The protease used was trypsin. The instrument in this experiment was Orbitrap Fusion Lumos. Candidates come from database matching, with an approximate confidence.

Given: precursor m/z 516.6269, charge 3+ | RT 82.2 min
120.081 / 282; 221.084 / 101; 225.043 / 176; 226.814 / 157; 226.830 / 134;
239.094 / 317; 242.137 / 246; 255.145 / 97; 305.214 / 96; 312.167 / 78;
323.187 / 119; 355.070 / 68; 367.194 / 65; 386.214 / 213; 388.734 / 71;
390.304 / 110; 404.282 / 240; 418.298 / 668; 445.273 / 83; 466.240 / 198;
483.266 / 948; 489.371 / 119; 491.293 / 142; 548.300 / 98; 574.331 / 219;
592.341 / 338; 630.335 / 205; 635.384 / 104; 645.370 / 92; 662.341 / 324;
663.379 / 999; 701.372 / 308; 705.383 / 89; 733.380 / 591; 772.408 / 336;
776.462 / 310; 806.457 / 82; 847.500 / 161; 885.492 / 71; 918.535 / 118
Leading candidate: (tmtpro)-WTALAAFPGGPR
Probability: 0.99
Error: +0.5 ppm
Share of listed intensity explained: 61%
Cleavages seen: 8 of 11
Measured neutral mass: 1546.859 Da
Ion assignments: imm F (120.08), y5 2+ (242.14), y2-NH3 (255.15), cleaved tag (305.21), y3-NH3 (312.17), y4 (386.21), y5-NH3 (466.24), y5 (483.27), b1 (491.29), b2-H2O (574.33), b2 (592.34), y6 (630.34), a3 (635.38), b3-H2O (645.37), b3 (663.38), y7 (701.37), y8 (772.41), b4 (776.46), b5 (847.50), y9 (885.49), b6 (918.54)